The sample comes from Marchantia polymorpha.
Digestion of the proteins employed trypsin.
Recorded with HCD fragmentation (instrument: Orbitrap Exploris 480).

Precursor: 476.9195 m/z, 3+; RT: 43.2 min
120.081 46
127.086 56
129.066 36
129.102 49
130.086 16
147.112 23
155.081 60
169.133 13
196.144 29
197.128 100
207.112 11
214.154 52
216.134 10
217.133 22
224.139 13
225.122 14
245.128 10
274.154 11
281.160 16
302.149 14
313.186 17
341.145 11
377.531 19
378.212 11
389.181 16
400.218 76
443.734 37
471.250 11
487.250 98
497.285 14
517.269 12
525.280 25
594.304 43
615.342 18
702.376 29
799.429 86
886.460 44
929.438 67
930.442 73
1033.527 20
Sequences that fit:
- QIGPFSPSKPNEK (prob. 99%)
Modified residues: none
Theoretical neutral mass: 1427.7409 Da
Intensity explained: 73%
Backbone bonds with an ion: 9 of 12
Protein: Uncharacterized protein (AXG93_209s1180, A0A176VHK3)
Protein positions: 467-479
Measured neutral mass: 1427.737 Da
Termini: one end was not made by the enzyme
Residues the ladder does not order: Q1-I2, P10-E12
Annotation:
120.081 immonium F
127.086 GP-CO internal
129.102 y1-H2O
130.086 y1-NH3
147.112 y1
155.081 GP internal
214.154 a2
216.134 SK internal
217.133 PF-CO internal
224.139 b2-H2O
225.122 b2-NH3
245.128 PF internal
281.160 b3-H2O
302.149 GPF internal
313.186 PSK internal
341.145 PNE internal
377.531 y10+++
378.212 b4-H2O
389.181 GPFS internal
400.218 y7++
443.734 y8++
487.250 y4
517.269 y9++
525.280 b5-H2O
594.304 y11++
615.342 y5
702.376 y6
799.429 y7
886.460 y8
1033.527 y9